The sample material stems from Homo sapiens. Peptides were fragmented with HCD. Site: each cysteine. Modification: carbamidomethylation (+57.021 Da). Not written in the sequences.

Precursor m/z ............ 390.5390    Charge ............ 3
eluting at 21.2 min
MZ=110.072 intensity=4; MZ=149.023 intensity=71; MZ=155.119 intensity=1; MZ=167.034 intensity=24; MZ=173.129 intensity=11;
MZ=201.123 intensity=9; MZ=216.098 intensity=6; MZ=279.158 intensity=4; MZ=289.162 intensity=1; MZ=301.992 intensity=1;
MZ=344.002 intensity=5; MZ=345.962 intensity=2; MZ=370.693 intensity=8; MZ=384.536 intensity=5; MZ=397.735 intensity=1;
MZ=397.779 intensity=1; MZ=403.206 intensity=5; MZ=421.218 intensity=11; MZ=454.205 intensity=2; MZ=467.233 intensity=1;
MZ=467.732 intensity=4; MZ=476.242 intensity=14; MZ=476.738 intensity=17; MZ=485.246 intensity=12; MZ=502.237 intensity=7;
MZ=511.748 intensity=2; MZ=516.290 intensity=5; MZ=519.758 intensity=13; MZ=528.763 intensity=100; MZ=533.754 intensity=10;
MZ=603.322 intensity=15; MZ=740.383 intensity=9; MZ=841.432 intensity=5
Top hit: LSQTHSLNNR - 99%
Precursor error: +0.2 ppm
Cleavages seen: 8 of 9
Protein match: Interferon alpha-14 (IFNA14, P01570)
Residues: 26-35
Observed mass: 1168.595 Da
Order not shown by the fragments: N9-R10
Annotated peaks:
MZ=110.072 intensity=4 id=H immonium; MZ=149.023 intensity=71 id=n/a; MZ=155.119 intensity=1 id=n/a; MZ=167.034 intensity=24 id=n/a; MZ=173.129 intensity=11 id=a2;
MZ=201.123 intensity=9 id=b2; MZ=216.098 intensity=6 id=SQ internal; MZ=279.158 intensity=4 id=n/a; MZ=289.162 intensity=1 id=y2; MZ=301.992 intensity=1 id=n/a;
MZ=344.002 intensity=5 id=n/a; MZ=345.962 intensity=2 id=n/a; MZ=370.693 intensity=8 id=y6^2; MZ=384.536 intensity=5 id=precursor-H2O^3; MZ=397.735 intensity=1 id=n/a;
MZ=397.779 intensity=1 id=n/a; MZ=403.206 intensity=5 id=y3; MZ=421.218 intensity=11 id=y7^2; MZ=454.205 intensity=2 id=SQTH internal; MZ=467.233 intensity=1 id=n/a;
MZ=467.732 intensity=4 id=n/a; MZ=476.242 intensity=14 id=y8-H2O^2; MZ=476.738 intensity=17 id=y8-NH3^2; MZ=485.246 intensity=12 id=y8^2; MZ=502.237 intensity=7 id=n/a;
MZ=511.748 intensity=2 id=n/a; MZ=516.290 intensity=5 id=y4; MZ=519.758 intensity=13 id=y9-H2O^2; MZ=528.763 intensity=100 id=y9^2; MZ=533.754 intensity=10 id=n/a;
MZ=603.322 intensity=15 id=y5; MZ=740.383 intensity=9 id=y6; MZ=841.432 intensity=5 id=y7